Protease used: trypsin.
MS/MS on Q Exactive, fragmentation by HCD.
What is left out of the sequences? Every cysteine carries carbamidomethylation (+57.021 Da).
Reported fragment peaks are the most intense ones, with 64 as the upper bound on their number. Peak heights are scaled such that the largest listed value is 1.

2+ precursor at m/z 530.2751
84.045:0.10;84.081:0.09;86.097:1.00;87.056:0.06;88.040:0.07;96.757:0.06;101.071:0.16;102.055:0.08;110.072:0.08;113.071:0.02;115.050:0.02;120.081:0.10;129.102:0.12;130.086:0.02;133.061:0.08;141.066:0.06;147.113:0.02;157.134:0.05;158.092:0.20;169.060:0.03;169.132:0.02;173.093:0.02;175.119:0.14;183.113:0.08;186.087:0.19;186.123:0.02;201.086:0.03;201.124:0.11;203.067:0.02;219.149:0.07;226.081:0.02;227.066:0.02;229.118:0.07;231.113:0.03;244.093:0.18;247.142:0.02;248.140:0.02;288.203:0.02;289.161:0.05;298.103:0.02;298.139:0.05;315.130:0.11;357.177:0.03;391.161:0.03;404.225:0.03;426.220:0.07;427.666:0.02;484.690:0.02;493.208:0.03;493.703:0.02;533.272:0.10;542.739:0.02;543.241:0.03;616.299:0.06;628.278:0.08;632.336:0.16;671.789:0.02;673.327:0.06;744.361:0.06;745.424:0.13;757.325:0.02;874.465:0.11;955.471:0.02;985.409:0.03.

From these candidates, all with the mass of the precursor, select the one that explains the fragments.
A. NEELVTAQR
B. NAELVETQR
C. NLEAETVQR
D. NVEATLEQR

Answer B: NAELVETQR.

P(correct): 99%
Peak annotations: imm(E-H2O) (84.045); imm(L/I) (86.097); a(1) (87.056); imm(Q) (101.071); imm(E) (102.055); a(2) (158.092); b(2)-NH3 (169.060); internal AE-CO (173.093); y(1) (175.119); b(2) (186.087); internal AE (201.086); internal VE-CO (201.124); internal VE (229.118); b(3)-NH3 (298.103); b(3) (315.130); y(3) (404.225); y(4) (533.272); y(5) (632.336); y(6) (745.424); y(7) (874.465)